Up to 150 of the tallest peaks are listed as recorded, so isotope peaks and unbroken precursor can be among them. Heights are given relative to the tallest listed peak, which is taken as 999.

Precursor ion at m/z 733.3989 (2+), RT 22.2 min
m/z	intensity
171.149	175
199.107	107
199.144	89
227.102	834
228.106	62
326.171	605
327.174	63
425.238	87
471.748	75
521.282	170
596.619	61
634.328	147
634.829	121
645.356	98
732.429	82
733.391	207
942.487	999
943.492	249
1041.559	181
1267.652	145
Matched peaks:
645.356: y7
942.487: y10
471.748: y10^2
1041.559: y11
521.282: y11^2
1267.652: y13
634.328: y13^2
199.144: b2
425.238: b4
171.149: a2
199.107: int. PE-CO
227.102: int. PE
326.171: int. VPE
228.106: int. PE isotope
327.174: int. VPE isotope
634.829: y13^2 isotope
943.492: y10 isotope
Candidate: VVPEVPAEGADAALK
P(correct): 0.90
Chemical formula: C65H108N16O22 | Precursor mass error: +0.6 ppm | Backbone bonds with an ion: 4 of 14 | Observed mass: 1464.783 Da | Order not shown by the fragments: P3-E4, P6-E8, G9-K15

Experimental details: Recorded for this sample: material: biological traces on historical clothing; extract: SDS-PAGE single band, trypsin digest. Proteins were subjected to digestion with trypsin. Instrument | Orbitrap Astral.